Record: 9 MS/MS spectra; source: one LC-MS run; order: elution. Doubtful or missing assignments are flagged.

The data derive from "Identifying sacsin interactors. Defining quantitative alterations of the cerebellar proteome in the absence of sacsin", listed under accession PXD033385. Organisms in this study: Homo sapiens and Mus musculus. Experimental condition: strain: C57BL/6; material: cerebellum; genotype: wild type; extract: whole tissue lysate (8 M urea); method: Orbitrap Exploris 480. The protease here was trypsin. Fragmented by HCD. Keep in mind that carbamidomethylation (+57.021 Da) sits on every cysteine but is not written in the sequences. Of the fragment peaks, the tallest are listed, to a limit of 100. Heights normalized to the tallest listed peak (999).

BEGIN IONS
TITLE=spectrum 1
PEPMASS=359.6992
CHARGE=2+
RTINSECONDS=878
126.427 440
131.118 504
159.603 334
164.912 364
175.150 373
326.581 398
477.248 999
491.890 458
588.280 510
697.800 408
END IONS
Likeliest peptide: AVACGIK, probability 60%; alternatively something else, probability 40%
Observed mass: 717.384 Da
Ions assigned: y4 at 477.248

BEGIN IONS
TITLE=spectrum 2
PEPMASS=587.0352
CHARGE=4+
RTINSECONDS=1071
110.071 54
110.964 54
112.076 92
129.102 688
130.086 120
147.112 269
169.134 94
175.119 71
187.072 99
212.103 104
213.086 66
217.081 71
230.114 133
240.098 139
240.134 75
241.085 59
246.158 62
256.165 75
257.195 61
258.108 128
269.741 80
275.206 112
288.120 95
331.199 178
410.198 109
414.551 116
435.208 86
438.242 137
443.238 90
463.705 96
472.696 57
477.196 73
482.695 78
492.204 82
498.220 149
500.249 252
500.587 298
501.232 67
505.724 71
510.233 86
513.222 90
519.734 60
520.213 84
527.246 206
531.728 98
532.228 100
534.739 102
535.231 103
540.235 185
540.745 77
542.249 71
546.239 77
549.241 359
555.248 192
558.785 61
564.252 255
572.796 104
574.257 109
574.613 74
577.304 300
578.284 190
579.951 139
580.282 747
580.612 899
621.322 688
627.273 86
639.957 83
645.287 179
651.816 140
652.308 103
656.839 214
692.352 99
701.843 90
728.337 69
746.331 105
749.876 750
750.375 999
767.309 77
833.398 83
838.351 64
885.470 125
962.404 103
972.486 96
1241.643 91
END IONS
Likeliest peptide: KEGDGSATTDAAPATSPKAEEPSK, probability 99%
Elemental formula: C96H157N27O41 | Error: +3.7 ppm | Cleavages seen: 12 of 23 | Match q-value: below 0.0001 | Organism: Mus musculus | Observed mass: 2344.112 Da
Ions assigned: y15 2+ M+1 at 750.375 | y15 2+ at 749.876 | y12 2+ at 621.322 | y1-H2O at 129.102 | y15 3+ M+1 at 500.587 | y1 at 147.112 | y15 3+ at 500.249 | y13 2+ at 656.839 | b7 at 645.287 | y3 at 331.199 | internal DAA at 258.108 | y8 at 885.470 | y1-NH3 at 130.086 | y12 3+ at 414.551 | b6 at 574.257 | b8 at 746.331 | y11 2+ at 572.796 | b10 at 962.404 | y14 2+ at 692.352 | y9 at 972.486 | internal TDA at 288.120 | y12 at 1241.643 | y8 2+ at 443.238 | b7-H2O at 627.273 | b2-H2O at 240.134 | b10-H2O 2+ at 472.696

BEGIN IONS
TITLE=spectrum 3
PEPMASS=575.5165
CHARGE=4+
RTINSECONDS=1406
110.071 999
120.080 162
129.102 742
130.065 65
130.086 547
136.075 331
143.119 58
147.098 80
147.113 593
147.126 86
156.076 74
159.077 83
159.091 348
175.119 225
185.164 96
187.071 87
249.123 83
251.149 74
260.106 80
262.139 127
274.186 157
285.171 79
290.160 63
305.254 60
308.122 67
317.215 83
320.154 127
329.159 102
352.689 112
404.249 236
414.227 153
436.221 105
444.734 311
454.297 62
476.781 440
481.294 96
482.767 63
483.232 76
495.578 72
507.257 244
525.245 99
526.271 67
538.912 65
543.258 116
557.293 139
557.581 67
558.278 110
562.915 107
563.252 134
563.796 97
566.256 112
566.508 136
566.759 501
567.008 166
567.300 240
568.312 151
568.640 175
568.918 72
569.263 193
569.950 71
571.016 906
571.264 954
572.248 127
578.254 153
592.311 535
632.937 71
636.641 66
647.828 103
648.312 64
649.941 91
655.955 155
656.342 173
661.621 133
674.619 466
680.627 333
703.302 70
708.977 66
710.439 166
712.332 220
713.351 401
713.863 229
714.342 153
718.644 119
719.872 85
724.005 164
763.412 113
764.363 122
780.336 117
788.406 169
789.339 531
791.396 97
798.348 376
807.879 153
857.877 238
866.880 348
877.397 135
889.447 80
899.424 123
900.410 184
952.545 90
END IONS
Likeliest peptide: EFDRHSGSDRSSFSHYSGLK, probability 99%
Elemental formula: C98H143N31O34 | Error: -1.9 ppm | Cleavages seen: 11 of 19 | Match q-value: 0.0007 | Observed mass: 2298.037 Da
Ions assigned: H immonium at 110.071 | precursor-NH3 4+ at 571.264 | precursor-H2O 4+ at 571.016 | y1-H2O at 129.102 | y1 at 147.113 | y1-NH3 at 130.086 | b14-H2O 2+ at 789.339 | b14 2+ at 798.348 | b15 2+ at 866.880 | b18 3+ at 680.627 | Y immonium at 136.075 | b15-H2O 2+ at 857.877 | y4 at 404.249 | y19 3+ at 724.005 | F immonium at 120.080 | b15 3+ at 578.254 | y15 2+ at 807.879 | b17 3+ at 661.621 | y14 2+ at 764.363 | y19 4+ at 543.258 | y6 2+ at 352.689 | y7 at 791.396 | y3 at 317.215 | a2 at 249.123 | internal YSG at 308.122 | y17 3+ at 636.641 | y15 3+ at 538.912

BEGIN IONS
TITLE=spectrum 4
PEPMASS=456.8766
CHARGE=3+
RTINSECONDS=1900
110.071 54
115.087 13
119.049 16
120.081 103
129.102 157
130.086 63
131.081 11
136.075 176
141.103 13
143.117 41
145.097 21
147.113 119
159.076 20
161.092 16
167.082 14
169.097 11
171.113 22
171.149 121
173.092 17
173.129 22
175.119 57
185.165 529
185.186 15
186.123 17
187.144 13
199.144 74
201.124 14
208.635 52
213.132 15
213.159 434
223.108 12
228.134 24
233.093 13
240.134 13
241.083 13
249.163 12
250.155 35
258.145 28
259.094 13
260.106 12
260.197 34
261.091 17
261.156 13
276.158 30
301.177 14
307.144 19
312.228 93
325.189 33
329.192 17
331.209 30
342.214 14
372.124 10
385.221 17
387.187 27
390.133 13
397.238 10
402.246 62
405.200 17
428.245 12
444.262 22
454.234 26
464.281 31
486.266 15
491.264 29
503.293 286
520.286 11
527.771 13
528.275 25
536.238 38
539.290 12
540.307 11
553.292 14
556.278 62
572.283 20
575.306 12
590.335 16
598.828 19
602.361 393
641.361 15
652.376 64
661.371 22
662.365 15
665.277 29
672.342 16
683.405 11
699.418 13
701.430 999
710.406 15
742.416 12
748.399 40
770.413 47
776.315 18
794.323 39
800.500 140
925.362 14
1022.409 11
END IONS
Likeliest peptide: FKAPMEEMEEK, probability 90%
Elemental formula: C59H93N13O20S2 | Error: -1.6 ppm | Cleavages seen: 8 of 10 | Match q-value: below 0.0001 | Organism: Mus musculus | Observed mass: 1367.608 Da
Ions assigned: y1-H2O at 129.102 | y1 at 147.113 | F immonium at 120.081 | y1-NH3 at 130.086 | y6 at 794.323 | y4 at 536.238 | y2 at 276.158 | y5 at 665.277 | y2-H2O at 258.145 | y3-H2O at 387.187 | b4 at 444.262 | y6-H2O at 776.315 | b3-H2O at 329.192 | y3 at 405.200 | y7 at 925.362 | b5 at 575.306 | y4-NH3 2+ at 260.106 | y8 at 1022.409

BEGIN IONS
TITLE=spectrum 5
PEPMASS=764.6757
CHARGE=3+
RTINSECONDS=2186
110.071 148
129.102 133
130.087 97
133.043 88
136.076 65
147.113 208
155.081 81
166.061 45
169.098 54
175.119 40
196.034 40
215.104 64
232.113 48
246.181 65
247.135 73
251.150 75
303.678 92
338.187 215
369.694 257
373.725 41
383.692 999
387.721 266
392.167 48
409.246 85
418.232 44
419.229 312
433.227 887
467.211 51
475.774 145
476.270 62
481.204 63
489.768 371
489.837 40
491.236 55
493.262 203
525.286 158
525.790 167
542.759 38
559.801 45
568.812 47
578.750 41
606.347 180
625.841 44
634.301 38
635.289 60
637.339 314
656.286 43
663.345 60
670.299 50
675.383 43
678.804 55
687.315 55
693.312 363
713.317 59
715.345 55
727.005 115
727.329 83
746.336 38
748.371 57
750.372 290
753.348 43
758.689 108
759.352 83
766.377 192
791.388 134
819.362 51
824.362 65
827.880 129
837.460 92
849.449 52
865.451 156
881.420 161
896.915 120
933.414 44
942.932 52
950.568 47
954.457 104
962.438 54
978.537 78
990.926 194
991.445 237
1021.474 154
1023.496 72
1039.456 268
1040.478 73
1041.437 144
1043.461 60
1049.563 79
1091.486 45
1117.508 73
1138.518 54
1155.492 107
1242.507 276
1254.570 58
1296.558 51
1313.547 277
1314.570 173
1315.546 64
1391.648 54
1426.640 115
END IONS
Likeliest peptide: [+42.0106]-ATPGMSWQHHYYGSSTSGPAK, probability 90%
Elemental formula: C101H142N28O32S | Error: -0.6 ppm | Cleavages seen: 10 of 20 | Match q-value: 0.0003 | Organism: Mus musculus | Observed mass: 2291.005 Da
Ions assigned: y19 3+ at 693.312 | y19 2+ at 1039.456 | y1 at 147.113 | y18 2+ at 990.926 | H immonium at 110.071 | y9 at 791.388 | y1-H2O at 129.102 | y16 2+ at 896.915 | y10 at 954.457 | y1-NH3 at 130.087 | y11 at 1117.508 | Y immonium at 136.076 | b2 at 215.104 | y12 at 1254.570 | y13-H2O 2+ at 687.315 | y17 2+ at 962.438 | y13 at 1391.648
Likely also present: RQAHLCVLASNCDEPMYVK, charge 3, m/z 764.36; its peaks: y2 at 246.181 | y3 at 409.246 | b4 at 493.262 | b5 at 606.347 | y5 at 637.339 | b6 at 766.377 | b7 at 865.451 | y8 at 1041.437 | b9 at 1049.563 | y10 at 1242.507 | y11 at 1313.547 | y12 at 1426.640

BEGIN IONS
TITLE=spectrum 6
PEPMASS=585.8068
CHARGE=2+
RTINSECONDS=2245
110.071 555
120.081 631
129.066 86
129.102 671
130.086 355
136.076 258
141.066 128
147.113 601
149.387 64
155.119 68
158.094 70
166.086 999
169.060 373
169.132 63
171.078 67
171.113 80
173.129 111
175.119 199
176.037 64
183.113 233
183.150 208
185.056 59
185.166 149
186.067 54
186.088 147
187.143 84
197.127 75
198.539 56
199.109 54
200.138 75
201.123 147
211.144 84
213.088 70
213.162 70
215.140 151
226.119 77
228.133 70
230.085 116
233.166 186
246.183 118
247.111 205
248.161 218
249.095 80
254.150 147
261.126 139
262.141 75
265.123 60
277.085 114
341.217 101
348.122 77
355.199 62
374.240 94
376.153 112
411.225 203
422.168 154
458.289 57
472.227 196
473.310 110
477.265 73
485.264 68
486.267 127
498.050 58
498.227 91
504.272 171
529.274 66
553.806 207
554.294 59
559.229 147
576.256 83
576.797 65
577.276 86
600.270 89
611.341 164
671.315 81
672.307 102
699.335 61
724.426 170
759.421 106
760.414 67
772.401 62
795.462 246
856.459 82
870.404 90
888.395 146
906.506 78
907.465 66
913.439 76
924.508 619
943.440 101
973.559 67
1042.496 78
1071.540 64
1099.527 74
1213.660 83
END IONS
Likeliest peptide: VM[+15.9949]EALSLYTK, probability 99%
Elemental formula: C52H87N11O17S | Error: -1.0 ppm | Cleavages seen: 8 of 9 | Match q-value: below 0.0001 | Observed mass: 1169.599 Da
Ions assigned: y1-H2O at 129.102 | y8 at 924.508 | y1 at 147.113 | y1-NH3 at 130.086 | Y immonium at 136.076 | y7 at 795.462 | b2-CH4SO at 183.113 | y2 at 248.161 | precursor-CH4SO 2+ at 553.806 | b2 at 247.111 | y3 at 411.225 | y6 at 724.426 | y5 at 611.341 | b3 at 376.153 | internal M[+15.9949]EA at 348.122 | precursor-H2O 2+ at 576.797 | y9 at 1071.540

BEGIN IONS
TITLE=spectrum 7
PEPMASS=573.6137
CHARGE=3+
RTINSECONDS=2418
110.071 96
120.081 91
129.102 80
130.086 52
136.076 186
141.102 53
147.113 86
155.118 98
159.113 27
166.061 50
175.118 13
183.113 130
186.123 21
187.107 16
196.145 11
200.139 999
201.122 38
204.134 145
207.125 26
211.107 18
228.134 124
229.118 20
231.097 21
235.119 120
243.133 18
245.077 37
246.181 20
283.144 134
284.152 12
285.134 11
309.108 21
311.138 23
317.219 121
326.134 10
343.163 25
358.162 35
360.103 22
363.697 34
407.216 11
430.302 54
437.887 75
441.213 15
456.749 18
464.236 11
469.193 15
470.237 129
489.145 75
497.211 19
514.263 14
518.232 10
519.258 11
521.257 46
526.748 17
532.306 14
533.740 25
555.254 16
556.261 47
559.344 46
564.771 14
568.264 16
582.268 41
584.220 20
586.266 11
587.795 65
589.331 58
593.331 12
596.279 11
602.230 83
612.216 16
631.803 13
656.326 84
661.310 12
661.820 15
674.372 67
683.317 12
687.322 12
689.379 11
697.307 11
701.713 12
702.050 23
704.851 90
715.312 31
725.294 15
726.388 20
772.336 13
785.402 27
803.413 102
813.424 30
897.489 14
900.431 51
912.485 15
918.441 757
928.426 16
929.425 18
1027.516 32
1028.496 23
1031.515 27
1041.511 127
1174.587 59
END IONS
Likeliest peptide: KACFVADNKEM[+15.9949]YVK, probability 95%
Elemental formula: C75H119N19O23S2 | Error: +1.5 ppm | Cleavages seen: 7 of 13 | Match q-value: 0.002 | Organism: Homo sapiens | Observed mass: 1717.819 Da
Ions assigned: b2 at 200.139 | Y immonium at 136.076 | b2-NH3 at 183.113 | F immonium at 120.081 | y1 at 147.113 | y1-H2O at 129.102 | y1-NH3 at 130.086 | b10 2+ at 582.268 | y6 at 813.424 | y5 2+ at 343.163 | y2 at 246.181 | y6 2+ at 407.216 | y7 2+ at 464.236

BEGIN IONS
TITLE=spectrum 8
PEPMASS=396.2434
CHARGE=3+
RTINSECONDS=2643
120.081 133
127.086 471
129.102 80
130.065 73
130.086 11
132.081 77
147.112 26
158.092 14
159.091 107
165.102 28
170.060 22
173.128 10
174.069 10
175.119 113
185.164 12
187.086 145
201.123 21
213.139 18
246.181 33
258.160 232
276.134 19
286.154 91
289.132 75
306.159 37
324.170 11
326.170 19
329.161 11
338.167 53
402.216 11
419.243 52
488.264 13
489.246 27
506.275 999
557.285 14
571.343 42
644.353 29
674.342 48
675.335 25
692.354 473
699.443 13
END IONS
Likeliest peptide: FQVLKPLDVK, probability 90%
Elemental formula: C57H95N13O14 | Error: -3.2 ppm | Cleavages seen: 5 of 9 | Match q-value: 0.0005 | Observed mass: 1185.708 Da
Ions assigned: F immonium at 120.081 | y1-H2O at 129.102 | y5 at 571.343 | y2 at 246.181 | y1 at 147.112 | b2 at 276.134 | y6 at 699.443 | y1-NH3 at 130.086

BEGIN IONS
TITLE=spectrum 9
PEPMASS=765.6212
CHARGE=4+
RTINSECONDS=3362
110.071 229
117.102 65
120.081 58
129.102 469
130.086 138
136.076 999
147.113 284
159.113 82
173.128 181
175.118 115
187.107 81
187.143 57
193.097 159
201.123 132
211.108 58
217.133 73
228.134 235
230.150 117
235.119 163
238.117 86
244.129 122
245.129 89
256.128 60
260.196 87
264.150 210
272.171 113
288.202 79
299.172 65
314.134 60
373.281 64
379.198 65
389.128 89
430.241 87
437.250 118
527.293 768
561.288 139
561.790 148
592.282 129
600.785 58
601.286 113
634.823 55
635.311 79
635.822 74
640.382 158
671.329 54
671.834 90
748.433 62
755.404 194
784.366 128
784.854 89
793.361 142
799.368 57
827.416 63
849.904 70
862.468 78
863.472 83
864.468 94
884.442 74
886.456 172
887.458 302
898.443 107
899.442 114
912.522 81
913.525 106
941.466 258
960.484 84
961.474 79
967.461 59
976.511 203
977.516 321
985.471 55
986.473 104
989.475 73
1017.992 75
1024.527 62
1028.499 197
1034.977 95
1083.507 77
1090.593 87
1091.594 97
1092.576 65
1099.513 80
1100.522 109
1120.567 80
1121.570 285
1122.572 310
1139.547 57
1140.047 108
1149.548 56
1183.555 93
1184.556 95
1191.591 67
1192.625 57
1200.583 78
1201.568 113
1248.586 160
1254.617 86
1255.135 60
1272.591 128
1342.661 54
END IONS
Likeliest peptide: VQAENDFGKGPEPDTIIGYSGEDLPSAPR, probability 99%
Elemental formula: C133H203N35O48 | Error: +1.2 ppm | Cleavages seen: 16 of 28 | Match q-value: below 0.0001 | Organism: Mus musculus | Observed mass: 3058.456 Da
Ions assigned: Y immonium at 136.076 | y5 at 527.293 | y9 at 941.466 | b2 at 228.134 | y5 2+ at 264.150 | y10 at 1028.499 | y7 at 755.404 | y12 at 1248.586 | y6 at 640.382 | b15 2+ at 793.361 | b12 at 1272.591 | y1 at 175.118 | y2 at 272.171 | internal SGED at 389.128 | b15-NH3 2+ at 784.854 | y4 at 430.241 | internal PSA-H2O at 238.117 | a9 at 961.474 | y8 at 884.442 | b9 at 989.475 | b16 2+ at 849.904 | b3 at 299.172 | internal PSA at 256.128 | internal PDT at 314.134 | b2-NH3 at 211.108 | F immonium at 120.081